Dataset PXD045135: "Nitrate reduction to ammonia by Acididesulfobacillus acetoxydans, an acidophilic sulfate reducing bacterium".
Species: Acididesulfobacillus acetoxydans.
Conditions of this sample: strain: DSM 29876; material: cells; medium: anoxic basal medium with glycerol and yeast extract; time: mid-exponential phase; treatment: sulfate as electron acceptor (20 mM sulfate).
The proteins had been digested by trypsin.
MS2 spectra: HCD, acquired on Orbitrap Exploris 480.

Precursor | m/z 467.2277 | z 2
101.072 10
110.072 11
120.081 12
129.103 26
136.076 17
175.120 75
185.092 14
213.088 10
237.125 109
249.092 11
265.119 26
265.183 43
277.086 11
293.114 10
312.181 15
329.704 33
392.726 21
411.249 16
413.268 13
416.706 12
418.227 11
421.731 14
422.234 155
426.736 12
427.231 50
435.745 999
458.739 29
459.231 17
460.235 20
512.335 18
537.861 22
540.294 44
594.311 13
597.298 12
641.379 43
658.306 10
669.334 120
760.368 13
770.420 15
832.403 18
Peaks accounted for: 110.072 [imm H]; 136.076 [imm Y]; 175.120 [y1]; 237.125 [a2]; 265.119 [b2]; 312.181 [y2]; 411.249 [y3]; 416.706 [y6^2]; 540.294 [y4]; 669.334 [y5]; 832.403 [y6]
Proposed peptide: TYEEVHR
ID confidence: 99%
PTMs: none
Elemental formula: C40H60N12O14
Calculated mass: 932.4352 Da
Mass error: +6.0 ppm
Share of listed intensity explained: 22%
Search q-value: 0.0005
From protein: AMP-dependent synthetase/ligase (DEACI_2845, A0A8S0WGT2)
Measured neutral mass: 932.441 Da
Termini: one end was not made by the enzyme